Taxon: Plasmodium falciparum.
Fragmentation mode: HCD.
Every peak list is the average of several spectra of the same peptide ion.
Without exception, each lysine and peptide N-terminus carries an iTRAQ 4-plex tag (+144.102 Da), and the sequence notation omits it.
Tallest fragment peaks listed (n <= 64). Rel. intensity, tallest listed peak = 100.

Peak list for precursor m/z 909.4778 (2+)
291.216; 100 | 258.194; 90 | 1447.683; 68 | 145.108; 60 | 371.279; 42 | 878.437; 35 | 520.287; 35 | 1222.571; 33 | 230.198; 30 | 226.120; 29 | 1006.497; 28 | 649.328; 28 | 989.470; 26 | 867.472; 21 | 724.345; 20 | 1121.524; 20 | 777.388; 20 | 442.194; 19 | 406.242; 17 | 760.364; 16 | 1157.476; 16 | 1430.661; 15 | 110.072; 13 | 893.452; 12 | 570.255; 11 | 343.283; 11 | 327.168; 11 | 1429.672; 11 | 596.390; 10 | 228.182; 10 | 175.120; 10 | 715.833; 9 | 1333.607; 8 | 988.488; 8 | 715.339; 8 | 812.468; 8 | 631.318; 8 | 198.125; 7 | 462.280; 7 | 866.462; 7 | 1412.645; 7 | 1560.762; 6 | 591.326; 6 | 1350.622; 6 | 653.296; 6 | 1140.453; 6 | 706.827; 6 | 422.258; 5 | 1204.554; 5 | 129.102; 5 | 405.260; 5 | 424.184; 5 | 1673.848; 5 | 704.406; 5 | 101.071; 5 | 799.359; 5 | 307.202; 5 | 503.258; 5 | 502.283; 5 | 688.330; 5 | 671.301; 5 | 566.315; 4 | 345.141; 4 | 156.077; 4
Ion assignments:
mz,ion
291.216,y1
258.194,b1
1447.683,y11
145.108,intact tag
371.279,b2
878.437,y6
520.287,y3
1222.571,y9
230.198,a1
226.120,int PQ
1006.497,y7
649.328,y4
989.470,y7-17
724.345,y11(2+)
1121.524,y8
777.388,y5
442.194,int PQTD
406.242,y2
760.364,y5-17
1430.661,y11-17
570.255,int PQTDQ
343.283,a2
327.168,int PQT
1429.672,y11-18
596.390,b4
715.833,y11-17(2+)
1333.607,y10-17
988.488,y7-18
715.339,y11-18(2+)
812.468,b6
631.318,y4-18
198.125,int PQ-28
1560.762,y12
1350.622,y10
1204.554,y9-18
101.071,immonium Q
503.258,y3-17
502.283,y3-18
671.301,int PQTDQT
345.141,int QTD
Rank 1: LLPQTDQTQENDK
ID confidence: 0.99
Matched intensity: 83% | Cleavages seen: 12 of 12